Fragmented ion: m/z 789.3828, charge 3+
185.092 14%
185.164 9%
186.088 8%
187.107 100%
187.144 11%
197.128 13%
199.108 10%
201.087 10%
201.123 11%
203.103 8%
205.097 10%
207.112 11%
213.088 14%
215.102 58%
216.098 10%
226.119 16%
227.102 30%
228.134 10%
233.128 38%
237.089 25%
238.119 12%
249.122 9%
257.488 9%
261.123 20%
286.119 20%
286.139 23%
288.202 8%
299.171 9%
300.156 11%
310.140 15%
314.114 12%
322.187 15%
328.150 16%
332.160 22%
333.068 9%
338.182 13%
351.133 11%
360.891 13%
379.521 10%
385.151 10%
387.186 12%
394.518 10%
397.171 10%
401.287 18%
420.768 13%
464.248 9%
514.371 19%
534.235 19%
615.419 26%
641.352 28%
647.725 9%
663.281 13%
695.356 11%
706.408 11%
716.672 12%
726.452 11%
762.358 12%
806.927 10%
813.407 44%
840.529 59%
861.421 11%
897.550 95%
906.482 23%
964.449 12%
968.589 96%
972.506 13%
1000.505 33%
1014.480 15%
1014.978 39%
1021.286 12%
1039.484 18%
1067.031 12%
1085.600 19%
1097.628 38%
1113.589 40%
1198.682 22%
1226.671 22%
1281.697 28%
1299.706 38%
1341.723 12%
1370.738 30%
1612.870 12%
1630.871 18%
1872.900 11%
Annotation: 288.202 (y2), 401.287 (y3), 514.371 (y4), 615.419 (y5), 840.529 (y7), 420.768 (y7^2), 897.550 (y8), 968.589 (y9), 1097.628 (y10), 1299.706 (y11), 1370.738 (y12), 215.102 (b2), 286.139 (b3), 726.452 (y6-NH3), 1281.697 (y11-H2O), 641.352 (y11-H2O^2), 806.927 (y14-H2O^2), 397.171 (b4-H2O), 187.107 (a2), 201.087 (AE internal), 226.119 (PQ internal), 233.128 (PY-CO internal), 261.123 (PY internal), 300.156 (VAE internal), 332.160 (PYA internal), 387.186 (VAES internal), 534.235 (PYAW[Oxidation] internal), 663.281 (PYAW[Oxidation]E internal)
Shortlist:
1. DVAESSM[Oxidation]PYAW[Oxidation]EAGPQTLLLR, probable
PTMs: oxidation on M7 and oxidation on W11; Molecular formula: C104H160N26O35S; Calculated monoisotopic mass: 2365.1260 Da; Explained intensity: 51%; Cleavages seen: 12 of 20; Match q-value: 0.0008; Protein: Sulfide dehydrogenase, flavoprotein subunit (fccB-1, Q8KDN1); Location: 154-174; Neutral mass: 2365.127 Da

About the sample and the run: Sampled organism(s): Chlorobaculum tepidum TLS. Conditions of this sample: material: whole cell lysate; time: 20 hours post incubation. Proteolysis: trypsin. The method of fragmentation was HCD.